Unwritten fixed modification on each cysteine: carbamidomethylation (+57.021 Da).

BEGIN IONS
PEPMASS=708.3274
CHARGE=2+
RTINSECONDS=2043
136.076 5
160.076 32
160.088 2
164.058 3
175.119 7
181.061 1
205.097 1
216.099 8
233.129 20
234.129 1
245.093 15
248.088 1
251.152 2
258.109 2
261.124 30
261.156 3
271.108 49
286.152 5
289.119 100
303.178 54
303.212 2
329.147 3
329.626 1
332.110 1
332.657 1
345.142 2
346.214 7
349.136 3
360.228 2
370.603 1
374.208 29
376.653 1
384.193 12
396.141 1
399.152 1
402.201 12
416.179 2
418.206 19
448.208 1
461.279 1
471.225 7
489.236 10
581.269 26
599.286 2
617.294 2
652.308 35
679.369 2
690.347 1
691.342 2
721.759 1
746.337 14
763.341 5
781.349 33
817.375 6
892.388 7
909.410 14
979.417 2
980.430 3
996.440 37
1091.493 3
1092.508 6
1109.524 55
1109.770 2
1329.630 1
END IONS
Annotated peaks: 175.119 -> y_1, 303.178 -> y_2, 418.206 -> y_3, 581.269 -> y_4, 652.308 -> y_5, 781.349 -> y_6, 909.410 -> y_7, 996.440 -> y_8, 1109.524 -> y_9, 286.152 -> y_2-NH3, 763.341 -> y_6-H2O, 892.388 -> y_7-NH3, 979.417 -> y_8-NH3, 1092.508 -> y_9-NH3, 289.119 -> b_2-H2O, 402.201 -> b_3-H2O, 489.236 -> b_4-H2O, 617.294 -> b_5-H2O, 746.337 -> b_6-H2O, 817.375 -> b_7-H2O, 980.430 -> b_8-H2O, 216.099 -> internal SQ, 258.109 -> internal QE, 329.147 -> internal QEA, 345.142 -> internal SQE, 416.179 -> internal SQEA, 136.076 -> Y immonium
Best candidate: (+42.01)-YTISQEAYDQR (prob. 0.99)
PTMs: acetylation on the N-terminus | Calculated monoisotopic mass: 1414.6365 Da | Precursor mass error: +2.7 ppm | Cleavages seen: 9 of 10 | Protein match: Tubulin-folding cofactor B (TBCB, Q99426) | Protein positions: 107-117 | Protein's organism: Homo sapiens | Neutral mass: 1414.640 Da | Residues whose order the peaks leave open: Y1-T2

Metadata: The analysed material came from Homo sapiens. The digesting enzyme was trypsin. The method of fragmentation was HCD.